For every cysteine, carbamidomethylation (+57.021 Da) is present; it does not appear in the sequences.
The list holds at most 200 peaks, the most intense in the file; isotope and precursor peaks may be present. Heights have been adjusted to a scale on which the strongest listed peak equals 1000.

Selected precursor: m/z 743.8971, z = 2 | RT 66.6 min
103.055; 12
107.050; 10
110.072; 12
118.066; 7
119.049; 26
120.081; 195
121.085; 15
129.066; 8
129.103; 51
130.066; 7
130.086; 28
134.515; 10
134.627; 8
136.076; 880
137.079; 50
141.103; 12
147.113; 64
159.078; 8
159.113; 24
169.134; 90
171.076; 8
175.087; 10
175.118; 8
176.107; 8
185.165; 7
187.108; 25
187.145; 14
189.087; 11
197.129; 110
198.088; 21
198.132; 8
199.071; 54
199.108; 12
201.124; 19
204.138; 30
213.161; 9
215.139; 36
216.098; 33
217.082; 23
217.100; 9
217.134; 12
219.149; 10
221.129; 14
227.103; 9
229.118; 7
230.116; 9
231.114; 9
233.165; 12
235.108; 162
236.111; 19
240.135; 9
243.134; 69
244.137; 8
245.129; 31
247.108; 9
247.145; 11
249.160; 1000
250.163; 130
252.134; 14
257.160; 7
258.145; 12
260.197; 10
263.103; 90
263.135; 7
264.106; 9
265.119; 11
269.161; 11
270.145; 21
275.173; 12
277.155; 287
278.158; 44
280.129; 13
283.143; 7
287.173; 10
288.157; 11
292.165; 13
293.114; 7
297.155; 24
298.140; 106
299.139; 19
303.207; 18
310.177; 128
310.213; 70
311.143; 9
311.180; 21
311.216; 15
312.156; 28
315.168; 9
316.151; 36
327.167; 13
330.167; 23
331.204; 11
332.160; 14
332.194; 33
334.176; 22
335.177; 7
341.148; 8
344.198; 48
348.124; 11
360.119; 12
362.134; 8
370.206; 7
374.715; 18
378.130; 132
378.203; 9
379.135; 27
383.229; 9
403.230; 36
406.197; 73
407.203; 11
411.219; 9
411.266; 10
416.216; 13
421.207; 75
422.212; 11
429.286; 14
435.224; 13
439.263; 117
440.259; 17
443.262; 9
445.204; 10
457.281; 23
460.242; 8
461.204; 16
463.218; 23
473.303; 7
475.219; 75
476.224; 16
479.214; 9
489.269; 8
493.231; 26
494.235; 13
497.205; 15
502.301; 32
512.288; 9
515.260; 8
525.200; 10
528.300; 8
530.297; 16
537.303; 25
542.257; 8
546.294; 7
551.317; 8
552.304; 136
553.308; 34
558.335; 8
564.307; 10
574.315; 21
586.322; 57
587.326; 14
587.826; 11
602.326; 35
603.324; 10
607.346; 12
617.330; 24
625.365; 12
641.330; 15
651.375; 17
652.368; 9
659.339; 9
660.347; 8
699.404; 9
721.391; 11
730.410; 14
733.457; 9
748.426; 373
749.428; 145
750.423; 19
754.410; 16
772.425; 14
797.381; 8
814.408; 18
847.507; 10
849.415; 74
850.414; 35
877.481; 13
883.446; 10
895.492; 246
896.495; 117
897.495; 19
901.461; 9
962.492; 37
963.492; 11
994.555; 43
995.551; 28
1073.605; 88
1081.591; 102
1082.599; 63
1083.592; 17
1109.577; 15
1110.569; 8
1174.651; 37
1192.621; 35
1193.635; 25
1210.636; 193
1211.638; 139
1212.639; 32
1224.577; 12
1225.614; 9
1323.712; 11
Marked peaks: y1 +K 147.113 | y2 +Y 310.177 | y4 +LE 552.304 | y5 +V 651.375 | y6 +P 748.426 | y6^2 374.715 | y7 +F 895.492 | y8 +V 994.555 | y9 +S 1081.591 | y10 +E 1210.636 | y11 +I 1323.712 | b2 +YI 277.155 | b3 +E 406.197 | b4 +S 493.231 | y1-18 129.103 | y1-17 130.086 | y2-18 292.165 | y3-18 421.207 | y6-18 730.410 | y7-18 877.481 | y8-17^2 489.269 | y10-18 1192.621 | b4-18 475.219 | a2 249.160 | a3 378.203 | int SV-28 159.113 | int PV-28 169.134 | int VL-28 185.165 | int SV 187.108 | int ES-28 189.087 | int PV 197.129 | int ES-18 199.071 | int VL 213.161 | int IE-28 215.139 | int ES 217.082 | int FP-28 217.134 | int VF-28 219.149 | int IE 243.134 | int FP 245.129 | int VF 247.145 | int EY-28 265.119 | int EY 293.114 | int ESV-18 298.140 | int PVL 310.213 | int IES-18 312.156 | int ESV 316.151 | int IES 330.167 | int SVF 334.176 | int VFP 344.198 | int VFPV 443.262 | int FPVL 457.281 | int ESVF 463.218 | F immonium 120.081 | Y immonium 136.076 | F immonium isotope 121.085 | Y immonium isotope 137.079 | int PV isotope 198.132 | int IE isotope 244.137 | a2 isotope 250.163 | b2 isotope 278.158 | y2 isotope 311.180 | int PVL isotope 311.216 | int SVF isotope 335.177 | b3 isotope 407.203 | y3-18 isotope 422.212 | b4-18 isotope 476.224 | b4 isotope 494.235 | y4 isotope 553.308 | y6 isotope 749.428 | y7 isotope 896.495 | y7 2nd isotope 897.495 | y8 isotope 995.551 | y9 isotope 1082.599 | y10 isotope 1211.638 | y10 2nd isotope 1212.639
Top hit: YIESVFPVLEYK 0.99
Modifications: none
Elemental formula: C73H107N13O20
Explained intensity: 72%
Cleavages seen: 10 of 11
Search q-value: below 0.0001
Neutral mass: 1485.780 Da

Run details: enzyme=trypsin. Tandem mass spectra were obtained by HCD.